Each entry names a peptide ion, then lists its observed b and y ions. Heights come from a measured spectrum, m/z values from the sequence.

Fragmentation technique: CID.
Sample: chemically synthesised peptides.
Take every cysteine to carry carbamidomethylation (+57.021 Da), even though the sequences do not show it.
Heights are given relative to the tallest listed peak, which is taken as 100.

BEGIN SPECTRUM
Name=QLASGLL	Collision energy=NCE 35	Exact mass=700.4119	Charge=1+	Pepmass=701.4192
* (242.150, 4) "b2"
* (245.186, 1) "y2"
* (302.207, 2) "y3"
* (313.187, 11) "b3"
* (389.239, 8) "y4"
* (400.219, 6) "b4"
* (457.241, 10) "b5"
* (460.277, 19) "y5"
* (570.325, 100) "b6"
* (573.361, 1) "y6"
END SPECTRUM

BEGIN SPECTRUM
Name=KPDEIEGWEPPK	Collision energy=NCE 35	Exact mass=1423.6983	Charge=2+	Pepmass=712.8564
* (226.155, 12) "b2"
* (244.166, 14) "y2"
* (341.182, 76) "b3"
* (470.261, 8) "y4"
* (583.309, 9) "b5"
* (591.277, 2) "b10^2+"
* (600.283, 1) "y10^2+"
* (639.804, 1) "b11^2+"
* (648.809, 20) "y11^2+"
* (656.340, 3) "y5"
* (769.373, 2) "b7"
* (842.404, 12) "y7"
* (955.488, 20) "y8"
* (1084.531, 100) "y9"
* (1181.547, 5) "b10"
* (1199.558, 23) "y10"
* (1296.611, 24) "y11"
END SPECTRUM

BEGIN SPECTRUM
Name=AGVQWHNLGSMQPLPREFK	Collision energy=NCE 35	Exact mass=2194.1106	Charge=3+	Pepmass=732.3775
* (228.134, 3) "b3"
* (294.181, 15) "y2"
* (338.692, 1) "y5^2+"
* (356.193, 4) "b4"
* (395.235, 1) "y6^2+"
* (423.224, 1) "y3"
* (443.761, 14) "y7^2+"
* (453.733, 2) "b8^2+"
* (482.243, 3) "b9^2+"
* (507.790, 5) "y8^2+"
* (525.759, 5) "b10^2+"
* (542.272, 8) "b5"
* (573.310, 9) "y9^2+"
* (579.325, 2) "y4"
* (591.280, 9) "b11^2+"
* (616.826, 5) "y10^2+"
* (645.337, 13) "y11^2+"
* (655.309, 23) "b12^2+"
* (676.378, 33) "y5"
* (679.331, 11) "b6"
* (701.879, 6) "y12^2+"
* (703.835, 6) "b13^2+"
* (758.901, 13) "y13^2+"
* (760.377, 6) "b14^2+"
* (789.462, 5) "y6"
* (793.374, 4) "b7"
* (827.430, 52) "y14^2+"
* (886.515, 100) "y7"
* (906.458, 11) "b8"
* (920.470, 53) "y15^2+"
* (951.476, 71) "b17^2+"
* (963.480, 7) "b9"
* (984.499, 17) "y16^2+"
* (1014.573, 5) "y8"
* (1025.010, 17) "b18^2+"
* (1034.033, 7) "y17^2+"
* (1050.512, 9) "b10"
* (1145.614, 1) "y9"
* (1181.552, 6) "b11"
* (1289.667, 2) "y11"
* (1309.611, 9) "b12"
END SPECTRUM

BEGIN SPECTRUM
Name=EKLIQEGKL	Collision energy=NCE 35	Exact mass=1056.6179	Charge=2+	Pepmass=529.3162
* (258.145, 17) "b2"
* (260.197, 7) "y2"
* (317.218, 35) "y3"
* (371.229, 36) "b3"
* (399.721, 8) "b7^2+"
* (400.747, 5) "y7^2+"
* (446.261, 39) "y4"
* (463.769, 67) "b8^2+"
* (464.795, 68) "y8^2+"
* (484.313, 40) "b4"
* (574.320, 57) "y5"
* (612.372, 13) "b5"
* (687.404, 65) "y6"
* (741.414, 17) "b6"
* (798.436, 12) "b7"
* (800.488, 100) "y7"
* (926.531, 16) "b8"
END SPECTRUM

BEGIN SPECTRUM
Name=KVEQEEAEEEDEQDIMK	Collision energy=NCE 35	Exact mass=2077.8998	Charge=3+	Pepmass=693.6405
* (228.171, 3) "b2"
* (243.140, 2) "b4^2+"
* (278.153, 20) "y2"
* (307.661, 2) "b5^2+"
* (317.665, 8) "y5^2+"
* (357.213, 9) "b3"
* (372.182, 5) "b6^2+"
* (382.186, 3) "y6^2+"
* (391.237, 11) "y3"
* (407.701, 6) "b7^2+"
* (439.700, 6) "y7^2+"
* (472.222, 9) "b8^2+"
* (485.272, 8) "b4"
* (504.221, 12) "y8^2+"
* (506.264, 33) "y4"
* (536.743, 31) "b9^2+"
* (568.742, 11) "y9^2+"
* (601.265, 62) "b10^2+"
* (614.314, 14) "b5"
* (633.264, 9) "y10^2+"
* (634.323, 25) "y5"
* (658.778, 45) "b11^2+"
* (668.782, 12) "y11^2+"
* (723.299, 23) "b12^2+"
* (733.304, 5) "y12^2+"
* (743.357, 16) "b6"
* (763.365, 23) "y6"
* (787.329, 38) "b13^2+"
* (797.825, 5) "y13^2+"
* (814.394, 17) "b7"
* (844.842, 9) "b14^2+"
* (861.854, 12) "y14^2+"
* (878.392, 42) "y7"
* (901.384, 83) "b15^2+"
* (926.375, 5) "y15^2+"
* (943.437, 28) "b8"
* (966.904, 100) "b16^2+"
* (975.910, 2) "y16^2+"
* (1007.435, 19) "y8"
* (1072.479, 9) "b9"
* (1136.478, 11) "y9"
* (1201.522, 9) "b10"
* (1316.549, 2) "b11"
* (1445.591, 3) "b12"
END SPECTRUM

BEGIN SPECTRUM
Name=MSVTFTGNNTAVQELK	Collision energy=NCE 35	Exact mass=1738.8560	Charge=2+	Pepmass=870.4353
* (260.197, 5) "y2"
* (318.148, 1) "b3"
* (389.239, 11) "y3"
* (419.196, 8) "b4"
* (517.298, 48) "y4"
* (566.264, 8) "b5"
* (587.807, 3) "y11^2+"
* (616.366, 35) "y5"
* (661.341, 7) "y12^2+"
* (667.312, 6) "b6"
* (687.404, 24) "y6"
* (711.865, 19) "y13^2+"
* (724.333, 2) "b7"
* (761.399, 20) "y14^2+"
* (788.451, 22) "y7"
* (804.915, 4) "y15^2+"
* (838.376, 6) "b8"
* (902.494, 23) "y8"
* (952.419, 5) "b9"
* (1016.537, 24) "y9"
* (1053.467, 7) "b10"
* (1073.559, 81) "y10"
* (1124.504, 33) "b11"
* (1174.606, 100) "y11"
* (1223.573, 20) "b12"
* (1321.675, 34) "y12"
* (1351.631, 11) "b13"
* (1422.722, 19) "y13"
* (1480.674, 10) "b14"
* (1593.758, 9) "b15"
END SPECTRUM